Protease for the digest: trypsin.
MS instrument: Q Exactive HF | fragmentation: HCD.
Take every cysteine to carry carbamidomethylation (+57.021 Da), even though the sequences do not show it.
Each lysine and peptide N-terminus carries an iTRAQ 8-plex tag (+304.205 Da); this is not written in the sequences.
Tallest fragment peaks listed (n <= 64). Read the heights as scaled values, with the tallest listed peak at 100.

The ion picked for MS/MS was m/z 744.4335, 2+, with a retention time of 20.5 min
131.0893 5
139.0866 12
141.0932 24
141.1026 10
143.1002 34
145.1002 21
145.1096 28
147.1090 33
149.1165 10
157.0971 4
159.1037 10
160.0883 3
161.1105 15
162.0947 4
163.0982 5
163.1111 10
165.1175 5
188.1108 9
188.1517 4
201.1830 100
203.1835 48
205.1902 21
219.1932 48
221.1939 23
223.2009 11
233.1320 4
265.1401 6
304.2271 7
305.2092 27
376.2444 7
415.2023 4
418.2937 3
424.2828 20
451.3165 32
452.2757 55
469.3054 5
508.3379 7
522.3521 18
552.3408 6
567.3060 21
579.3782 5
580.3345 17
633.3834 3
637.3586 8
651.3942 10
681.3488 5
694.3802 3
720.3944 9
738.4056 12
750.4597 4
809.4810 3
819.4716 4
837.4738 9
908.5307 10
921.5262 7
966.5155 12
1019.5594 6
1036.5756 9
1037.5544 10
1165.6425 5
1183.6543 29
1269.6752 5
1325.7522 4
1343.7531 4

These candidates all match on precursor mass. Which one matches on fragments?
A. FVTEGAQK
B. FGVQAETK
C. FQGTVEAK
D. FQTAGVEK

Candidate C.

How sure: very strong
Identified fragments:
451.3165: y1
522.3521: y2
651.3942: y3
750.4597: y4
908.5307: y6
452.2757: b1
580.3345: b2
637.3586: b3
738.4056: b4
837.4738: b5
966.5155: b6
1037.5544: b7
633.3834: y3-H2O
720.3944: b4-H2O
424.2828: a1
552.3408: a2
809.4810: a5
305.2092: cleaved tag